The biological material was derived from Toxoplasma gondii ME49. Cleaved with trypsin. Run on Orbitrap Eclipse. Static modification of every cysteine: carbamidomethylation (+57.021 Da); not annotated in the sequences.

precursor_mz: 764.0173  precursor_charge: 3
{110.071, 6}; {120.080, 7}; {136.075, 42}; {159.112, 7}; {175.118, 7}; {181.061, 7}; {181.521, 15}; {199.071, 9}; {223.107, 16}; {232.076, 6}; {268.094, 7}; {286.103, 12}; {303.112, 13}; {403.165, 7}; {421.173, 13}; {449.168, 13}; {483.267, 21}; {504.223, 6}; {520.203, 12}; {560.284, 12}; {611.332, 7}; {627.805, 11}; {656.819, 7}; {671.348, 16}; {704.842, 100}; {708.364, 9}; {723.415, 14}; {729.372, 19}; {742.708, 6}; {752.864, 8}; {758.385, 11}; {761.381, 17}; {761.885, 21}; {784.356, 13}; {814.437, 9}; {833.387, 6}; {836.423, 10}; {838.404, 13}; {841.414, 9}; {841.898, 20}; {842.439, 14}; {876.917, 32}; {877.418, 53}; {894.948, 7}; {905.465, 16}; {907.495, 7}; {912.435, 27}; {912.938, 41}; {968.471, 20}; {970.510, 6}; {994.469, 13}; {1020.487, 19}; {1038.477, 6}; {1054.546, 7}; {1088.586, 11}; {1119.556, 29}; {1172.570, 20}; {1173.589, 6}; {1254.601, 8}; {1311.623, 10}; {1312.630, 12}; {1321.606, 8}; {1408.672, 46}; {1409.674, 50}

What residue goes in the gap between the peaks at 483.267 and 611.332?
The separation is 128.065, consistent with glutamine (Q) at residue mass 128.059.

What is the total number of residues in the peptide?
Length: 20 residues.

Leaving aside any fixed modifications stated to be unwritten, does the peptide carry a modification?
No, there is none to report.

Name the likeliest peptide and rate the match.
ESSYAACLPGPHDFFQPNPR
Certainty: 99%

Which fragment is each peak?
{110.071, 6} immonium H; {120.080, 7} immonium F; {136.075, 42} immonium Y; {159.112, 7} unassigned; {175.118, 7} y1; {181.061, 7} unassigned; {181.521, 15} unassigned; {199.071, 9} b2-H2O; {223.107, 16} unassigned; {232.076, 6} int. AC; {268.094, 7} unassigned; {286.103, 12} b3-H2O; {303.112, 13} int. AAC; {403.165, 7} unassigned; {421.173, 13} unassigned; {449.168, 13} b4-H2O; {483.267, 21} y4; {504.223, 6} int. PGPHD; {520.203, 12} b5-H2O; {560.284, 12} unassigned; {611.332, 7} y5; {627.805, 11} y10++; {656.819, 7} unassigned; {671.348, 16} unassigned; {704.842, 100} y12++; {708.364, 9} unassigned; {723.415, 14} unassigned; {729.372, 19} unassigned; {742.708, 6} unassigned; {752.864, 8} y13-NH3++; {758.385, 11} y6; {761.381, 17} y13++; {761.885, 21} y13++ isotope; {784.356, 13} unassigned; {814.437, 9} unassigned; {833.387, 6} unassigned; {836.423, 10} unassigned; {838.404, 13} unassigned; {841.414, 9} unassigned; {841.898, 20} unassigned; {842.439, 14} unassigned; {876.917, 32} y15++; {877.418, 53} y15++ isotope; {894.948, 7} unassigned; {905.465, 16} y7; {907.495, 7} unassigned; {912.435, 27} y16++; {912.938, 41} y16++ isotope; {968.471, 20} unassigned; {970.510, 6} unassigned; {994.469, 13} unassigned; {1020.487, 19} y8; {1038.477, 6} unassigned; {1054.546, 7} unassigned; {1088.586, 11} unassigned; {1119.556, 29} unassigned; {1172.570, 20} unassigned; {1173.589, 6} unassigned; {1254.601, 8} y10; {1311.623, 10} y11; {1312.630, 12} y11 isotope; {1321.606, 8} unassigned; {1408.672, 46} y12; {1409.674, 50} y12 isotope

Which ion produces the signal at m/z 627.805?
The identity of the m/z 627.805 peak is y10++: the last 10 residues (PHDFFQPNPR), charge 2+.

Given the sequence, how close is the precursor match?
The theoretical value, m/z 764.0164, yields a relative error of +1.2 ppm.